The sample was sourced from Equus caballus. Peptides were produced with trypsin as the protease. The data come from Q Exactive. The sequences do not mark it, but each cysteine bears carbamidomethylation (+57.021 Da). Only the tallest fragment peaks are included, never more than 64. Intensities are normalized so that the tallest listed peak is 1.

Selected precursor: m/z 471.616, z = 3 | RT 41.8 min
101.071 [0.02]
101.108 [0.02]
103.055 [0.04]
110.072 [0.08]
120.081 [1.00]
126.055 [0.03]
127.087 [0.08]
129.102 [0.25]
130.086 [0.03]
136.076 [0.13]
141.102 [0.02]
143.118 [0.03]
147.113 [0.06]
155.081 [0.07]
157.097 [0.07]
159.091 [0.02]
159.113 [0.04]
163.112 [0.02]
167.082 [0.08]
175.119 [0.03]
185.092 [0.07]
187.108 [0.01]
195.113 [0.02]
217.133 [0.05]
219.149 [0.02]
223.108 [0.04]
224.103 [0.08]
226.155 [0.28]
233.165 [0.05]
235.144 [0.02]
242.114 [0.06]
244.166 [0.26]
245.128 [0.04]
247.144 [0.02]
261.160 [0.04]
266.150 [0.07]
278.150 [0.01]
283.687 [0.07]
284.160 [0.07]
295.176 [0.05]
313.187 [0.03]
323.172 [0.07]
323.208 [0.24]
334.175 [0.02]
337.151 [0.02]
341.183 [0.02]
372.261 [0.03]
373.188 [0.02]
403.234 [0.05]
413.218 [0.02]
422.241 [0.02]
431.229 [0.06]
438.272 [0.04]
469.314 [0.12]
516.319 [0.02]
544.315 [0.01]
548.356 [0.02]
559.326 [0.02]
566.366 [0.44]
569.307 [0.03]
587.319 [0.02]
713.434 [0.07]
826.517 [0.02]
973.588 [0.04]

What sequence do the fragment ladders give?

With a charge of 3+, the precursor at m/z 471.616 amounts to 1411.826 Da as a neutral molecule.

Here is the y series, read from the C-terminus and starting from water plus a proton (19.018):
y1 147.113: +128.095 = K
y2 244.166: +97.053 = P
y3 372.261: +128.095 = K
y4 469.314: +97.053 = P
y5 566.366: +97.052 = P
y6 713.434: +147.068 = F
y7 826.517: +113.083 = L/I
y8 973.588: +147.071 = F
How far from the last y ion to MH+? 439.25 = a gap (residues unknown)

From a start of one proton (1.007), the b ions read from the N-terminal end:
b? 157.097: +156.090 = tentatively R, or G + V, order unknown
b? 341.183: +184.086 = tentatively P + S, order unknown
b? 587.319: +246.136 = tentatively F + V, order unknown

Between the cleavages of b 341.183 and y 973.588, by the precursor mass: 99.07 = V

Sequence with mass gaps: (156.090 Da)(184.086 Da)VFLFPPKPK. I and L are not distinguished.

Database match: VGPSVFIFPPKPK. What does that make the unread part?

156.090 = VG (calculated 156.090)
184.086 = PS (calculated 184.085)
The peptide's calculated mass is 1411.823 Da.

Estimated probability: 0.99
Identified fragments: immonium K = 101.108, immonium F = 120.081, GP-CO internal = 127.087, a2 = 129.102, y1-NH3 = 130.086, y1 = 147.113, GP internal = 155.081, b2 = 157.097, SV-CO internal = 159.113, PS-H2O internal = 167.082, PS internal = 185.092, SV internal = 187.108, PP internal = 195.113, FP-CO internal = 217.133, VF-CO internal = 219.149, GPS-H2O internal = 224.103, a3 = 226.155, FI-CO internal = 233.165, GPS internal = 242.114, y2 = 244.166, FP internal = 245.128, VF internal = 247.144, FI internal = 261.160, PSV-H2O internal = 266.150, y5^2 = 283.687, PSV internal = 284.160, a4 = 313.187, b4-H2O = 323.172, PPK internal = 323.208, SVF internal = 334.175, b4 = 341.183, y3 = 372.261, b5-H2O = 422.241, PSVF internal = 431.229, y4 = 469.314, PSVFI internal = 544.315, a6 = 559.326, y5 = 566.366, b6-H2O = 569.307, b6 = 587.319, y6 = 713.434, y7 = 826.517, y8 = 973.588